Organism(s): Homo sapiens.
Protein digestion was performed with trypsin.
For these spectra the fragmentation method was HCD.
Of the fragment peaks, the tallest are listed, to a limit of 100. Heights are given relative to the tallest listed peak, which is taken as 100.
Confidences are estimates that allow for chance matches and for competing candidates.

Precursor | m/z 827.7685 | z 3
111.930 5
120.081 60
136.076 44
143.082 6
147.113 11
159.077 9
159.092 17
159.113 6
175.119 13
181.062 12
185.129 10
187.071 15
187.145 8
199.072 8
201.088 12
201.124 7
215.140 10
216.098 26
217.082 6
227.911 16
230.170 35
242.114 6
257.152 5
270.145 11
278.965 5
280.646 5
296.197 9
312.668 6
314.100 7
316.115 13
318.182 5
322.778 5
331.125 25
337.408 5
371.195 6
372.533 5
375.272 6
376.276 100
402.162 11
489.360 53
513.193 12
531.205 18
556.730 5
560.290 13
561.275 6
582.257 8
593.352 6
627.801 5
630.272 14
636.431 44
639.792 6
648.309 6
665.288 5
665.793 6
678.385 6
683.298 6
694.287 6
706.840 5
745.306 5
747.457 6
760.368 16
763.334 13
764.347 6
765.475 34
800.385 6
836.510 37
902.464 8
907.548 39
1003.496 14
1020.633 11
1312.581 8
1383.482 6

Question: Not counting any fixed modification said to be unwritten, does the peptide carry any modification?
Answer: Affirmative: a TMT 6/10/11-plex tag on K22.

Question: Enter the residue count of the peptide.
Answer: The peptide is 22 residues long.

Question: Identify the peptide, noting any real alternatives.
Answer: SQDAEVGDGTTSVTLLAAEFLK(tmt)
Probability: 99%

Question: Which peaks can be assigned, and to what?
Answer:
imm F	120.08
internal AA	143.08
internal GT	159.08
internal LA	185.13
internal DA	187.07
internal TL-CO	187.15
b2-NH3	199.07
internal AE	201.09
internal VT	201.12
internal TL	215.14
b2	216.10
tag ion	230.17
b3-NH3	314.10
internal DAE	316.12
b3	331.13
y1	376.28
b4	402.16
y2	489.36
b5-H2O	513.19
b5	531.21
b6	630.27
y3	636.43
y4-H2O	747.46
y4	765.48
y5	836.51
y6	907.55
y7	1020.63

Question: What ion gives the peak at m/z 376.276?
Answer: The ion y1 accounts for m/z 376.276: the last residue (K), charge 1+.